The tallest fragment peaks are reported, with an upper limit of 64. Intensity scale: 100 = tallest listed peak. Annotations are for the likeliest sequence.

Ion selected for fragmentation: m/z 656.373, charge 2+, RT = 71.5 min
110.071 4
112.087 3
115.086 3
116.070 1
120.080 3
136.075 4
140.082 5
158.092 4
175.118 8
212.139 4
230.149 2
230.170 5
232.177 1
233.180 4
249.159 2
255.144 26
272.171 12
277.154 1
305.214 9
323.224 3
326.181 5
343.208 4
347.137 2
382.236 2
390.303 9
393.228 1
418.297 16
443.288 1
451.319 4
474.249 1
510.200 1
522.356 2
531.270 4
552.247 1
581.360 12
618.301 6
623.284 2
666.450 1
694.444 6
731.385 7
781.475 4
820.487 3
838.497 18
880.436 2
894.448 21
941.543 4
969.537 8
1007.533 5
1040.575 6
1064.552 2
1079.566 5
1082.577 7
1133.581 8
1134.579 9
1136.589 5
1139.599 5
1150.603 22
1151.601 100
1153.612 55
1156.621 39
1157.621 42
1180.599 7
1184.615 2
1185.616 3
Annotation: 175.118: y1 +R, 272.171: y2 +P, 343.208: y3 +A, 474.249: y4 +M, 531.270: y5 +G, 618.301: y6 +S, 731.385: y7 +I, 894.448: y8 +Y, 418.297: b1 +[TMTpro]-I, 581.360: b2 +Y, 694.444: b3 +I, 781.475: b4 +S, 838.497: b5 +G, 969.537: b6 +M, 1040.575: b7 +A, 158.092: y1-NH3, 255.144: y2-NH3, 326.181: y3-NH3, 820.487: b5-H2O, 390.303: a1, 666.450: a3, 941.543: a6, 347.137: int(SGMA), 112.087: immonium R-NH3, 136.075: immonium Y, 305.214: whole tag
Top hit: [TMTpro]-IYISGMAPR
Certainty: near certain
Molecular formula: C53[13C]7H99N13[15N]2O15S; Matched intensity: 36%; Bonds covered: 8 of 8; Protein: Vitronectin (VTN, P04004); Position in protein: 354-362; Organism: Homo sapiens; Order not shown by the fragments: none

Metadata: Sample origin: Homo sapiens. The protease here was trypsin. Measured on Orbitrap Exploris 480 (HCD).